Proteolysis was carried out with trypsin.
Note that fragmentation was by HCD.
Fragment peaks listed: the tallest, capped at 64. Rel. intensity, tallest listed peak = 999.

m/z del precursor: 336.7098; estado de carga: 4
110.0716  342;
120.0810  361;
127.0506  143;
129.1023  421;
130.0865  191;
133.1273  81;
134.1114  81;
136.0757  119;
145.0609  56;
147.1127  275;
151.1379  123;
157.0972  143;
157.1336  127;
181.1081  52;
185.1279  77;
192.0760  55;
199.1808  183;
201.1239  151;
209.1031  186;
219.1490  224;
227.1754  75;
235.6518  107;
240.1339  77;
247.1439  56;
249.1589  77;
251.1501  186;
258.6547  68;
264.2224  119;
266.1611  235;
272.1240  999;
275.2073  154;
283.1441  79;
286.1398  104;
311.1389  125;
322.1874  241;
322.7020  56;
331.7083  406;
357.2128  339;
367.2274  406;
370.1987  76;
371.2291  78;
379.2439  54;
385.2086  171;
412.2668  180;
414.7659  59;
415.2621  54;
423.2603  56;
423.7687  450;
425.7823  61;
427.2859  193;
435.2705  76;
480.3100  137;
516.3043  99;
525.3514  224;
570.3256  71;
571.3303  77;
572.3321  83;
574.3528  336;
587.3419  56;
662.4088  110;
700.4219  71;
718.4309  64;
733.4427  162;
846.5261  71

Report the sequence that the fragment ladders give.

Given a precursor m/z of 336.7098 and a charge of 4+, the neutral mass equals 1342.810 Da.

y ladder as read from the C-terminus, with water plus a proton (19.018) as the base:
y1 147.1127: +128.0949 = K
y2 275.2073: +128.0946 = K
y3 412.2668: +137.0595 = H
y4 525.3514: +113.0846 = L/I
y5 662.4088: +137.0574 = H
y6 733.4427: +71.0339 = A
y7 846.5261: +113.0834 = L/I
Remainder from the last y ion to MH+: 497.29 = a stretch that the mass alone does not identify

In the b series, reading runs from the N-terminus and begins at a proton (1.007):
b? 157.0972: +156.0899 = a gap that could be R, or G + V
b? 272.1240: +115.0268 = D
b? 385.2086: +113.0846 = L/I

Across the two ladders, b 385.2086 to the complement of y 846.5261: 113.09 = L/I

Together the steps give <gap 156.0899>DLLLAHLHKK, with each open stretch written as its mass. Read L as L or I.

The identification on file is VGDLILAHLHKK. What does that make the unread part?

156.0899 Da is VG, whose residues add up to 156.090.
Its calculated mass is 1342.809 Da, and the precursor gives 1342.810.

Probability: 99%
Fragment ions: 110.0716 = immonium H | 129.1023 = a2 | 130.0865 = y1-NH3 | 147.1127 = y1 | 157.0972 = b2 | 157.1336 = int(LA-CO) | 181.1081 = int(AH-CO) | 185.1279 = int(LA) | 199.1808 = int(LI-CO) | 209.1031 = int(AH) | 227.1754 = int(LI) | 251.1501 = int(HL) | 266.1611 = int(HK) | 272.1240 = b3 | 275.2073 = y2 | 286.1398 = int(GDL) | 322.1874 = int(LAH) | 331.7083 = y5²⁺ | 357.2128 = b10³⁺ | 367.2274 = y6²⁺ | 379.2439 = int(LHK) | 385.2086 = b4 | 412.2668 = y3 | 423.7687 = y7²⁺ | 435.2705 = int(ILAH) | 480.3100 = y8²⁺ | 516.3043 = int(HLHK) | 525.3514 = y4 | 662.4088 = y5 | 733.4427 = y6 | 846.5261 = y7